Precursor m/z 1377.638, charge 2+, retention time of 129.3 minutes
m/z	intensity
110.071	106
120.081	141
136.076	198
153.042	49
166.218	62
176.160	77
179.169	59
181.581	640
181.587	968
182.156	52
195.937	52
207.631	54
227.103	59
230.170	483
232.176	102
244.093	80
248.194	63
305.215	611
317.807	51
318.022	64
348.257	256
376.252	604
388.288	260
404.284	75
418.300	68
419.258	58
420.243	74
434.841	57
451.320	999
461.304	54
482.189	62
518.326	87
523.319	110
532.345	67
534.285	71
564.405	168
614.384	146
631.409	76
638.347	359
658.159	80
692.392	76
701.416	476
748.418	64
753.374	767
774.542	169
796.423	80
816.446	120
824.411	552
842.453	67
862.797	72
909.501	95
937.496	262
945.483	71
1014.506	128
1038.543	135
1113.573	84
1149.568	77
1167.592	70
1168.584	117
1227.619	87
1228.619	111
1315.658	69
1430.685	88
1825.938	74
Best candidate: [TMTpro]-AFDDAITEFDNVS[Phospho]EDSYK[TMTpro] 0.99
Chemical formula: C106[13C]14H179N22[15N]4O45P; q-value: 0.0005; Residues the ladder does not order: F9-S13
Peaks accounted for: 120.081 [imm F] | 136.076 [imm Y] | 305.215 [intact tag] | 348.257 [a1] | 376.252 [b1] | 451.320 [y1] | 523.319 [b2] | 614.384 [y2] | 638.347 [b3] | 701.416 [y3] | 753.374 [b4] | 816.446 [y4] | 824.411 [b5] | 909.501 [a6] | 937.496 [b6] | 945.483 [y5] | 1014.506 [y6-H3PO4] | 1038.543 [b7] | 1113.573 [y7-H3PO4] | 1149.568 [b8-H2O] | 1167.592 [b8] | 1227.619 [y8-H3PO4] | 1228.619 [y8-H3PO4 M+1]

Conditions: Origin (species): Plasmodium falciparum 3D7. Sample conditions: strain: 3D7; material: schizonts; treatment: compound 2 for 2 h then washout for 15 min; extract: phosphopeptides (SMOAC TiO2 and Fe-NTA), high pH reversed-phase fraction; tmt mix: PKG-GFP control, pkg T695A and pkg T695E lines (rapamycin treated), 3 biological x 2 technical replicates; fraction: 4. Digested with trypsin. Measured on Orbitrap Eclipse (HCD).